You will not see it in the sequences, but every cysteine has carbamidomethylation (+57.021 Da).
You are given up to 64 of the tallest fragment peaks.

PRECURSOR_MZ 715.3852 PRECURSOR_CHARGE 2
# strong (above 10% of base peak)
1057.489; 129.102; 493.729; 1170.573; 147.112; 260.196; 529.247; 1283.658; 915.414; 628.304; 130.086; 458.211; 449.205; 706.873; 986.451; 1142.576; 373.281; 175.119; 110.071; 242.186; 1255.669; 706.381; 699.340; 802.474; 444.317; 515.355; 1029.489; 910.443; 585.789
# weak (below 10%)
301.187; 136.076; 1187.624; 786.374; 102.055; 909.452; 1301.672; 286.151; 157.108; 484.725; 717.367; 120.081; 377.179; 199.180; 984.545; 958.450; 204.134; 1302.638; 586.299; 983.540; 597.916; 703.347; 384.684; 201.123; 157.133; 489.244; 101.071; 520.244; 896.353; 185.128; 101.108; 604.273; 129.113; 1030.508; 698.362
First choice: REVAGDASEAALLK
Probability: 99%
Molecular formula: C60H104N18O22
Theoretical neutral mass: 1428.7573 Da
Error: -1.0 ppm
Share of listed intensity explained: 83%
Measured neutral mass: 1428.756 Da
Identified fragments: b11 = 1057.489, y1-H2O = 129.102, b10^2+ = 493.729, b12 = 1170.573, y1 = 147.112, y2 = 260.196, b11^2+ = 529.247, b13 = 1283.658, b9 = 915.414, b6 = 628.304, y1-NH3 = 130.086, b9^2+ = 458.211, b9-H2O^2+ = 449.205, parent-NH3^2+ = 706.873, b10 = 986.451, a12 = 1142.576, y3 = 373.281, y2-H2O = 242.186, a13 = 1255.669, parent-H2O^2+ = 706.381, b7 = 699.340, y4 = 444.317, y5 = 515.355, a11 = 1029.489, b12^2+ = 585.789, b8 = 786.374, imm(E) = 102.055, b2 = 286.151, b10-H2O^2+ = 484.725, b8-H2O^2+ = 384.684, int. AL-CO = 157.133, b11-H2O^2+ = 520.244, int. AL = 185.128, imm(K) = 101.108, a1 = 129.113

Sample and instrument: The material is from Nasonia vitripennis. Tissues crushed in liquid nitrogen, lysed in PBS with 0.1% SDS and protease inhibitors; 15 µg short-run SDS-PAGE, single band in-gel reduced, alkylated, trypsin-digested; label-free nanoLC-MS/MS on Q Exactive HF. Digestion enzyme: trypsin. Instrument: Q Exactive HF.